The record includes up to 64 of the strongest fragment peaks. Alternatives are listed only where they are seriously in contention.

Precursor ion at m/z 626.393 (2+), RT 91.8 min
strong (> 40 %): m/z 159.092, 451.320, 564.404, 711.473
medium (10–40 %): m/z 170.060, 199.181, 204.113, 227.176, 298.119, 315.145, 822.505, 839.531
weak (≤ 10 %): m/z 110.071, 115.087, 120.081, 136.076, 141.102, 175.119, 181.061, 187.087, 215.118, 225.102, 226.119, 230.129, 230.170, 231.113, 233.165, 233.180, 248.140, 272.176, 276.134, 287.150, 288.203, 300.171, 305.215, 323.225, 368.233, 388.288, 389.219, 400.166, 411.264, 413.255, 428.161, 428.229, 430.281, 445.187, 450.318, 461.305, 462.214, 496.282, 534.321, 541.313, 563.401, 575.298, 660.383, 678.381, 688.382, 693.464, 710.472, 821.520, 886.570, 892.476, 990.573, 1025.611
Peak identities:
y1: 451.320
y2: 564.404
y3: 711.473
y4: 839.531
y5: 1025.611
b2: 227.176
b3: 413.255
b4: 541.313
b5: 688.382
y3-H2O: 693.464
y4-H2O: 821.520
y4-NH3: 822.505
a2: 199.181
a5: 660.383
QF-CO internal: 248.140
IW-CO internal: 272.176
QF internal: 276.134
WQ-CO internal: 287.150
IW internal: 300.171
WQ internal: 315.145
QFI internal: 389.219
IWQ internal: 428.229
WQF internal: 462.214
IWQF internal: 575.298
immonium F: 120.081
immonium W: 159.092
cleaved tag: 305.215
Sequences that fit:
* IIWQFIK(+304.21): 95%
PTMs: a TMTpro tag on K7
Formula: C57[13C]7H99N11[15N]2O12
Explained intensity: 75%
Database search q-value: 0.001

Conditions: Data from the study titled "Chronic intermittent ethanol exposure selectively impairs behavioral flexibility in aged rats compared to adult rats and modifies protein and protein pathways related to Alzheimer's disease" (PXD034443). Organism of origin: Rattus norvegicus. Sample details: material: hippocampus; time: young adult (8 weeks old at start); tmt mix: ethanol gavage and water gavage rats; fraction: 3. Digested with trypsin. Acquisition was done on Q Exactive HF.